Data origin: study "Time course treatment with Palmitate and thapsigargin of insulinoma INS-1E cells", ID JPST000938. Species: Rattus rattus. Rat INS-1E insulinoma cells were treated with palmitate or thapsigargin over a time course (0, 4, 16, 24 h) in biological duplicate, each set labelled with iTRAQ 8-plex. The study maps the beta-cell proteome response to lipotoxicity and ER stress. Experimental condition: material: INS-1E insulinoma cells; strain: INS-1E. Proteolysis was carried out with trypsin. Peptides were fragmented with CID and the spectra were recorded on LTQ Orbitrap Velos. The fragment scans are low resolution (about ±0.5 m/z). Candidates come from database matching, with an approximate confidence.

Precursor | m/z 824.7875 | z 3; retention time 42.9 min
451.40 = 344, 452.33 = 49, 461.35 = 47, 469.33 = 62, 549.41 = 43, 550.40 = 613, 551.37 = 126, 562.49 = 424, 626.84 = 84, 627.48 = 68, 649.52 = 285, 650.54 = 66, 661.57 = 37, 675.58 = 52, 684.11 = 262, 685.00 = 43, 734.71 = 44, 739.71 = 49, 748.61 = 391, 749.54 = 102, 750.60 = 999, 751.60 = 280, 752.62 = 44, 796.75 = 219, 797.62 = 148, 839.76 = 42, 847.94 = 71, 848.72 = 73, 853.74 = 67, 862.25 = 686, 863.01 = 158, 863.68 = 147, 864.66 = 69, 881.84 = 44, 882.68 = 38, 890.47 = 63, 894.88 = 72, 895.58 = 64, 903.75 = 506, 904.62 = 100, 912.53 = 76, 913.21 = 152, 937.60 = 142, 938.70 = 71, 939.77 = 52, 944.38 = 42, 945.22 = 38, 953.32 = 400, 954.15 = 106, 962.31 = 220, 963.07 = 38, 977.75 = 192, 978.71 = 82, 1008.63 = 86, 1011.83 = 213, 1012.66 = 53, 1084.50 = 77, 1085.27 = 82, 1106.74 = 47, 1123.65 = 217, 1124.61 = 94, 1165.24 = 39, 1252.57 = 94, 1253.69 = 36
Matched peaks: 451.40 [y1]; 452.33 [y1+i]; 461.35 [b1]; 469.33 [b5^2]; 550.40 [y2]; 551.37 [y2+i]; 562.49 [b7^2]; 626.84 [b8^2]; 649.52 [y3]; 650.54 [y3+i]; 661.57 [b3]; 684.11 [b9^2]; 748.61 [b10^2]; 750.60 [y4]; 751.60 [y4+i]; 862.25 [b12^2]; 863.68 [y5]; 864.66 [y5+i]; 903.75 [b13-H2O^2]; 912.53 [b13^2]; 937.60 [b5]; 938.70 [b5+i]; 953.32 [b14-H2O^2]; 962.31 [b14^2]; 977.75 [y6]; 978.71 [y6+i]; 1008.63 [b6]; 1011.83 [b15^2]; 1106.74 [y7]; 1123.65 [b7]; 1124.61 [b7+i]; 1252.57 [b8]; 1253.69 [b8+i]
First choice: (itraq8)-RVTFEADENENITVVK(itraq8) - almost certain
Modifications: an iTRAQ 8-plex tag on the N-terminus and an iTRAQ 8-plex tag on K16
Precursor error: -3.0 ppm
Backbone bonds with an ion: 13 of 15
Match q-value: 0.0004
Stretches of unproven order: V2-T3, F4-E5